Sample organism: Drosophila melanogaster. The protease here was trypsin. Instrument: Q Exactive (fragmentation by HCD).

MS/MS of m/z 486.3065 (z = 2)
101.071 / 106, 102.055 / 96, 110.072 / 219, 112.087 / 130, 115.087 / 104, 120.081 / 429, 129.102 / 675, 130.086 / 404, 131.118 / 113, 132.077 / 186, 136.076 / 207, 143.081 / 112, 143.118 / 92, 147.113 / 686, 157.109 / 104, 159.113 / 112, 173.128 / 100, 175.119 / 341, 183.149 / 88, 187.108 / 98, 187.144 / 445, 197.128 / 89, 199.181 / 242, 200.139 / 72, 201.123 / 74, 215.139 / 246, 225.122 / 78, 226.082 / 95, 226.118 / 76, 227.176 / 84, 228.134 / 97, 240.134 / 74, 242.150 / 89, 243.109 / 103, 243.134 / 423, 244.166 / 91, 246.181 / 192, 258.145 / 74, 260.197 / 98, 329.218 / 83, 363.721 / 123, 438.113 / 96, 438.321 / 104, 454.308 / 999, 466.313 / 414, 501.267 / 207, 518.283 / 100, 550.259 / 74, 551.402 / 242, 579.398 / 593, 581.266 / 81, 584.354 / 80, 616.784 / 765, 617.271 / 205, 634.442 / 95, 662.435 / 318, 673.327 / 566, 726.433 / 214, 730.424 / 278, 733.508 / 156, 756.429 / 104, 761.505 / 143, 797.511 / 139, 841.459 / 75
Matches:
1) RLPVIM(ox)VK - 0.99
Mass error: -1.3 ppm | Explained intensity: 40% | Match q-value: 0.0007 | Source protein: U3 small nucleolar ribonucleoprotein protein IMP3 (mRpS4, Q7JZ53) | Location: 109-116 | Protein's organism: Drosophila melanogaster
Fragment annotation: 454.308 precursor-64^2, 147.113 y_1, 129.102 y_1-18, 579.398 b_5, 466.313 b_4, 130.086 y_1-17, 662.435 b_6-64, 551.402 a_5, 726.433 b_6, 246.181 y_2, 761.505 b_7-64, 112.087 Imm-R-17, 363.721 b_6^2, 438.321 a_4, 329.218 y_3-64